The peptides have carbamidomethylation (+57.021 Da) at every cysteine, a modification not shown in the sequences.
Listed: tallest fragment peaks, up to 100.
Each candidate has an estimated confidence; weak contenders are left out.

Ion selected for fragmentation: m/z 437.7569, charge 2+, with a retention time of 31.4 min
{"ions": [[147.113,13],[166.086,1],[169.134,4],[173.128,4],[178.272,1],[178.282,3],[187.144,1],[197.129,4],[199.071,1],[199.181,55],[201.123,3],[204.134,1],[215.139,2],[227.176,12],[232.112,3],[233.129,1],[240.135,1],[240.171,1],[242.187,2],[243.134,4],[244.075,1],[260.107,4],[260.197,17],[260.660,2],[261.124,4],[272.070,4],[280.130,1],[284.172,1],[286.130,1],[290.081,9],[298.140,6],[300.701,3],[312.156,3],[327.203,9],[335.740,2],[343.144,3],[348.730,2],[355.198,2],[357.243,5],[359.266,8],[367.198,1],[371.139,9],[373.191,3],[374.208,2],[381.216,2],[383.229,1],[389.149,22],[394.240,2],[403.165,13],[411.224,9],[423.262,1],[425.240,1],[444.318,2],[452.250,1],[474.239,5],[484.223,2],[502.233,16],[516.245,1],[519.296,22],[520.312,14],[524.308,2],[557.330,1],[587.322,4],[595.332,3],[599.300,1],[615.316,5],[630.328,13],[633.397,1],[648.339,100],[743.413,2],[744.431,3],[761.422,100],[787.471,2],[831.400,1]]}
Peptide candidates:
1. ILECVIK | 0.99
PTMs: only the fixed ones
Monoisotopic mass: 873.4994 Da
Share of listed intensity explained: 78%
From protein: Kinetochore-associated protein NSL1 homolog (NSL1, Q96IY1)
Residues: 133-139
Labelled peaks: 147.113 y1, 260.197 y2, 359.266 y3, 519.296 y4, 648.339 y5, 761.422 y6, 381.216 y6^2, 227.176 b2, 516.245 b4, 615.316 b5, 242.187 y2-18, 630.328 y5-18, 743.413 y6-18, 199.181 a2, 587.322 a5, 215.139 internal LE-28, 232.112 internal CV-28, 243.134 internal LE, 260.107 internal CV, 272.070 internal EC-18, 290.081 internal EC, 371.139 internal ECV-18, 373.191 internal CVI, 389.149 internal ECV, 403.165 internal LEC, 502.233 internal LECV

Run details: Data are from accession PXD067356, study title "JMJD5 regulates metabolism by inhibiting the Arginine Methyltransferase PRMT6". Organisms in this study: Homo sapiens and Mus musculus. Recorded for this sample: genotype: JMJD5 catalytically dead mutant. The peptides result from digestion with trypsin. Acquired on Orbitrap Fusion Lumos with HCD.